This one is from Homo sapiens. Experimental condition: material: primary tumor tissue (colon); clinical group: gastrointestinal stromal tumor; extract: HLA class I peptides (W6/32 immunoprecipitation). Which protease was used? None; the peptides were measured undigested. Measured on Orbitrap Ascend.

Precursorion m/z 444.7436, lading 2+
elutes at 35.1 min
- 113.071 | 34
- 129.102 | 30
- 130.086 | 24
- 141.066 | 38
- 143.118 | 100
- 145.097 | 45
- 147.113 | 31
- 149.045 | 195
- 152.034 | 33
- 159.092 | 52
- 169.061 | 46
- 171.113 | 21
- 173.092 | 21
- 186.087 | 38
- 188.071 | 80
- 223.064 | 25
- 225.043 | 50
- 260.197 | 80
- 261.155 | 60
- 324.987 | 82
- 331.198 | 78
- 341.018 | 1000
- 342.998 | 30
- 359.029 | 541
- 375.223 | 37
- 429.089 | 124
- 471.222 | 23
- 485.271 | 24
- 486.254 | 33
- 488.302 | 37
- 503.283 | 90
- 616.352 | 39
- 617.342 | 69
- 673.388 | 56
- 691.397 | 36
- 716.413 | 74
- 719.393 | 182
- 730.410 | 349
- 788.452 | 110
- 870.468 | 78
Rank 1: GTGGIQDLK
Match confidence: 99%
Matched intensity: 19%; Bonds covered: 6 of 8; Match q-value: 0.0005; Protein: Exocyst complex component 5 (EXOC5, O00471); Location: 380-388
Annotation: y1-H2O (129.102), y1-NH3 (130.086), b2-H2O (141.066), y1 (147.113), y2 (260.197), y3 (375.223), y4-H2O (485.271), y4-NH3 (486.254), y4 (503.283), y6 (673.388), y7 (730.410)